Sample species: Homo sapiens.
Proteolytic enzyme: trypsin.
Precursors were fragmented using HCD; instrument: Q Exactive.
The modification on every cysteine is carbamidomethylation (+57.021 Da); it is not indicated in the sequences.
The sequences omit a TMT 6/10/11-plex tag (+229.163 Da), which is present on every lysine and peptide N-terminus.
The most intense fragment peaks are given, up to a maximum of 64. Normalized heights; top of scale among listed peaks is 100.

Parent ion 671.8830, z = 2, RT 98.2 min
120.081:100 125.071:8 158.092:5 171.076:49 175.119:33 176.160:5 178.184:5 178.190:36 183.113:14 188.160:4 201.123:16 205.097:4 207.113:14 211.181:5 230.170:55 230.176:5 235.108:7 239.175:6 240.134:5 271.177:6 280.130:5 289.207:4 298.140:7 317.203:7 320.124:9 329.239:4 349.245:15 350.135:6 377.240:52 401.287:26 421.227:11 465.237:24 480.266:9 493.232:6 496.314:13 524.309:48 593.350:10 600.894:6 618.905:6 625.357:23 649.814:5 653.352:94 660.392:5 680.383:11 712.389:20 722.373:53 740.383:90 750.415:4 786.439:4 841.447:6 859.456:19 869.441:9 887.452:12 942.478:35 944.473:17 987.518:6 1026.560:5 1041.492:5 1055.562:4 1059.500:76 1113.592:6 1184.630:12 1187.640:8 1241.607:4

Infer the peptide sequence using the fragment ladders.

Precursor record: m/z 671.8830 | charge 2+ | neutral mass 1341.751 Da.

y fragments, read from the C-terminus, starting with one water and one proton (19.018):
y1 175.119: +156.101 = R
y3 401.287: +226.168 = tentatively L/I + L/I
y 750.415: +349.128 = perhaps W + Y (order unknown)
y 1026.560: +276.145 = perhaps L/I + Y (order unknown)
Going from the last y ion to the whole peptide (MH+): 316.20 = S with the terminal +229.16

Take a proton (1.007) as the start and read the b series from the N-terminus:
b1 317.203: +316.196 = S with the terminal +229.16
b2 480.266: +163.063 = Y
b3 593.350: +113.084 = L/I
b4 680.383: +87.033 = S
b6 942.478: +262.095 = perhaps D + F, or M + M (order unknown)
b7 1055.562: +113.084 = L/I
MH+ minus water minus the last b ion: 269.19 = perhaps L/I + R (order unknown)

Between the cleavages of b 1055.562 and y 175.119, by the precursor mass: 113.09 = L/I

Putting the steps together: SYLS<gap 262.095>LLR. This is not a full sequence. L = Leu or Ile.

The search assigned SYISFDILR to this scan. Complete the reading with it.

Gap 262.095 -> FD (262.095)
Calculated mass 1341.750 Da; observed 1341.751 Da.

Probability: 99%
Interpreted peaks: imm F = 120.081, whole tag = 230.170, b(6)+ = 942.478, y(1)+ = 175.119, y(3)+ = 401.287, b(4)+ = 680.383, b(3)+ = 593.350, b(2)+ = 480.266, b(1)+ = 317.203, y(2)-NH3+ = 271.177, int(SFD) = 350.135, y(8)+ = 1026.560, y(1)-NH3+ = 158.092, y(6)+ = 750.415, a(1)+ = 289.207, b(7)+ = 1055.562